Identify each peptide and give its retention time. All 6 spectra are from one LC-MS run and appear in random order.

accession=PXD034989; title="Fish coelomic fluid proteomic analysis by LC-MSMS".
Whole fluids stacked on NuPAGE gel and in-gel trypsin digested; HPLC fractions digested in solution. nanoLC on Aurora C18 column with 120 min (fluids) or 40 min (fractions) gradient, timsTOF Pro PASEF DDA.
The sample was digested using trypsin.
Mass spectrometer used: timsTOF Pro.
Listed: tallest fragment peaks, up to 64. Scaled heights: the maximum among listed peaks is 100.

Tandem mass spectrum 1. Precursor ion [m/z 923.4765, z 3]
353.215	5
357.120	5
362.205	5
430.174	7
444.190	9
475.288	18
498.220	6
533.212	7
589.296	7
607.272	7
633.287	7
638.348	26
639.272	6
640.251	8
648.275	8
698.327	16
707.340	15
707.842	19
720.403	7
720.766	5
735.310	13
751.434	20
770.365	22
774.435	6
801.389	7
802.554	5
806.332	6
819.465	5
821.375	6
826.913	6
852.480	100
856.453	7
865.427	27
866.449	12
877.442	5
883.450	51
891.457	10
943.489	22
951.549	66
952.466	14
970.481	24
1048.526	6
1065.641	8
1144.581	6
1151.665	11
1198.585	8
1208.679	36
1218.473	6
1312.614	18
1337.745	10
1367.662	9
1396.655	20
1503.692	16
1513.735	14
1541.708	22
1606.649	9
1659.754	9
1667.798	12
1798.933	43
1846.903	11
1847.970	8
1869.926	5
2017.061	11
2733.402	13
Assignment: [Gln->pyro-Glu]-QKDSNTLLSPMNTFGSLVTLYLGASK (confidence 99%)
Ions assigned: y4 362.21, internal SPMN 430.17, internal PMNT 444.19, y5 475.29, y6 638.35, b6-H2O 639.27, b6-NH3 640.25, b13-H2O++ 698.33, b13++ 707.34, b13++ isotope 707.84, y7 751.43, b7 770.37, y8 852.48, b8 883.45, y17-NH3++ 891.46, y18++ 943.49, y9 951.55, b9-H2O 952.47, b9 970.48, y11 1151.67, b11 1198.59, y12 1208.68, b12 1312.61, y13-H2O 1337.75, b13-NH3 1396.66, y17 1798.93
Eluted at 100.7 min

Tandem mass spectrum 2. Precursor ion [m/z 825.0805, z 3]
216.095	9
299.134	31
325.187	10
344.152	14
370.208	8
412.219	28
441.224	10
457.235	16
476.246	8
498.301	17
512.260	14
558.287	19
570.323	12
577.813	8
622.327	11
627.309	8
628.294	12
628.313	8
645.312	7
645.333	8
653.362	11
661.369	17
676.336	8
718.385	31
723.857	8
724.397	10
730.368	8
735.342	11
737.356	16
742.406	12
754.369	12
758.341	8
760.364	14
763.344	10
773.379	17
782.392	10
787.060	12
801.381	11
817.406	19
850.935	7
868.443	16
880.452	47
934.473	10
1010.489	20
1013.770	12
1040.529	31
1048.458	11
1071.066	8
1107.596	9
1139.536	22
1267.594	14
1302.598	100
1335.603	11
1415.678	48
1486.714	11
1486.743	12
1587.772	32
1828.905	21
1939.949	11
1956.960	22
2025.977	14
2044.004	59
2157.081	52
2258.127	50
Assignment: NTTLSQQLTAIYEEYGYHITK (confidence 99%)
Ions assigned: b2 216.10, b3-H2O 299.13, internal QQL 370.21, b4-H2O 412.22, y7++ 441.22, y4 498.30, b6-H2O 627.31, b6-NH3 628.29, b6 645.31, y5 661.37, y6 718.39, y12-NH3++ 735.34, b7 773.38, y20+++ 787.06, y14++ 850.94, b8-H2O 868.44, y8 1010.49, b10-H2O 1040.53, y9 1139.54, y10 1302.60, y11 1415.68, y12 1486.71, y13 1587.77, y15 1828.91, y16-NH3 1939.95, y16 1956.96, y17-H2O 2025.98, y17 2044.00, y18 2157.08, y19 2258.13
Eluted at 83.9 min

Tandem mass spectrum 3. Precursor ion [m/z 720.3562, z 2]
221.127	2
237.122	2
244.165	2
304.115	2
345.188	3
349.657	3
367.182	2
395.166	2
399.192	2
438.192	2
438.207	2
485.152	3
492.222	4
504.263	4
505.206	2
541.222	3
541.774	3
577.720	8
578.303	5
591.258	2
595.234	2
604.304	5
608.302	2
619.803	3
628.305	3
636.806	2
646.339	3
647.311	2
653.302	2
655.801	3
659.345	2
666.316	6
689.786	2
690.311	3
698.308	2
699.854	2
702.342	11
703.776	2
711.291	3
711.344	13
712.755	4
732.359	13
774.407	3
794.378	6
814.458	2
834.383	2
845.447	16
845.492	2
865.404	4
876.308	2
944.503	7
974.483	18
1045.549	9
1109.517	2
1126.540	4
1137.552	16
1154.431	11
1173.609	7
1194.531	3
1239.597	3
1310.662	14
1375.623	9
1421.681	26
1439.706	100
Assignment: [Acetyl]-SHQTGIQAAEEVK (confidence 99%)
Ions assigned: b3 395.17, y4 504.26, y11-H2O++ 578.30, y6 646.34, b12++ 647.31, b6 666.32, precursor-H2O++ 711.34, y7 774.41, b7 794.38, b8 865.40, y9 944.50, y10 1045.55, y11 1173.61, b11 1194.53, y12 1310.66, precursor 1439.71
Eluted at 26.9 min

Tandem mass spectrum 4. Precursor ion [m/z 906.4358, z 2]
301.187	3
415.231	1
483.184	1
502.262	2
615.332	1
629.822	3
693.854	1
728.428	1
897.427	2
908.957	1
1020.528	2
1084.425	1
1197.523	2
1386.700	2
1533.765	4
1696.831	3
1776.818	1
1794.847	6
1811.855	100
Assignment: DYFGAHTYELLSNPGK (confidence 99%)
Ions assigned: y3 301.19, y4 415.23, b4 483.18, y5 502.26, y11++ 629.82, y13++ 693.85, y7 728.43, precursor-H2O++ 897.43, y9 1020.53, b9 1084.43, b10 1197.52, y13 1386.70, y14 1533.77, y15 1696.83, precursor 1811.86
Eluted at 64.7 min

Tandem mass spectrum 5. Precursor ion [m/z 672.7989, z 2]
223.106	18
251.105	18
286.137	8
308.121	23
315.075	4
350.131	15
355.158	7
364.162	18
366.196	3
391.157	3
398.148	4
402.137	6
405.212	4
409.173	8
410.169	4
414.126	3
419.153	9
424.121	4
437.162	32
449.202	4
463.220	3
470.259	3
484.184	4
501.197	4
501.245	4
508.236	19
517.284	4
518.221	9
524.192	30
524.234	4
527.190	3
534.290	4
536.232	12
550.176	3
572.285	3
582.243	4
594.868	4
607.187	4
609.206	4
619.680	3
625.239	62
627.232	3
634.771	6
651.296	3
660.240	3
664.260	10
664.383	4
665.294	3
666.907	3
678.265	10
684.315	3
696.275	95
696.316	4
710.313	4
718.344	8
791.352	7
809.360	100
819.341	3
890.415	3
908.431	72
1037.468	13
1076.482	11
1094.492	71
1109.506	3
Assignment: SYGEVLATC[Carbamidomethyl]C[Carbamidomethyl]GK (confidence 99%)
Ions assigned: a2 223.11, internal GEV 286.14, b3 308.12, internal YGE 350.13, y3 364.16, b4-H2O 419.15, b4 437.16, internal YGEV 449.20, a5 508.24, b5-H2O 518.22, y4 524.19, b5 536.23, y5 625.24, y6-H2O 678.27, y6 696.28, y7-H2O 791.35, y7 809.36, y8-H2O 890.42, y8 908.43, y9 1037.47, y10-H2O 1076.48, y10 1094.49
Eluted at 30.5 min

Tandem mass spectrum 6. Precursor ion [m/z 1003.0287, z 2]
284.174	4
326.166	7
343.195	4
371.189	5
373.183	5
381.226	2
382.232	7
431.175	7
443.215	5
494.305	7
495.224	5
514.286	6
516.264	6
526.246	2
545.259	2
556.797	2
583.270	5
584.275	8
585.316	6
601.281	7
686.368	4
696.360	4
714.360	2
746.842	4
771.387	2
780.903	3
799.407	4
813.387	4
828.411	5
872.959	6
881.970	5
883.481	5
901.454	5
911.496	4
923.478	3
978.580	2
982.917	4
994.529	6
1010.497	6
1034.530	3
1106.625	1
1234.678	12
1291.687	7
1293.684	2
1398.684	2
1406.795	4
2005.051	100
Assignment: ELEATGLGGAELEQLLPHK (confidence 99%)
Ions assigned: y2 284.17, internal ATGL 343.20, internal LEQ 371.19, y3 381.23, b4 443.22, y4 494.31, b5-H2O 526.25, b6-H2O 583.27, b6 601.28, a7 686.37, b7-H2O 696.36, b7 714.36, b8 771.39, b9 828.41, y17-H2O++ 872.96, y17++ 881.97, precursor-NH3++ 994.53, b11-H2O 1010.50, y9 1106.63, y11 1234.68, y12 1291.69, b14 1398.68, precursor 2005.05
Eluted at 78.3 min